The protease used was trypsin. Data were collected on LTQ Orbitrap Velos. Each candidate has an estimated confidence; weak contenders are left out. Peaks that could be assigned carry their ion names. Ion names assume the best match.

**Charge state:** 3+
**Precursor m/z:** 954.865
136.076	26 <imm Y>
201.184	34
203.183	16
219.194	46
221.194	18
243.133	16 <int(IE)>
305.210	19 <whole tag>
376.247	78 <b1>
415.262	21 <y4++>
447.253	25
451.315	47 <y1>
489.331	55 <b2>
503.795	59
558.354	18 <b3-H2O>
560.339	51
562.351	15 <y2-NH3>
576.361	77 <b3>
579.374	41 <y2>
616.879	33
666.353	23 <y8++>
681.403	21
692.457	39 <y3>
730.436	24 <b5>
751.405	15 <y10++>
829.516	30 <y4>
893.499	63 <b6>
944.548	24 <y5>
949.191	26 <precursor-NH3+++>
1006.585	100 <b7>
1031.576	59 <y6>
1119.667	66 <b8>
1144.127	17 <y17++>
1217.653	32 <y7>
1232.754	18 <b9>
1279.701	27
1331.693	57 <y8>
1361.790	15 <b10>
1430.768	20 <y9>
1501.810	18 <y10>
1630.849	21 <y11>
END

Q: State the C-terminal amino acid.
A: Lysine, symbol K.

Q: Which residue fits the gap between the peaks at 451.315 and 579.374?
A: A gap of 128.059 fits glutamine (Q), residue mass 128.059.

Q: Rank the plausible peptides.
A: (itraq8)-ALSPGYLIIEAVNWSDHLQK(itraq8) (confidence 99%)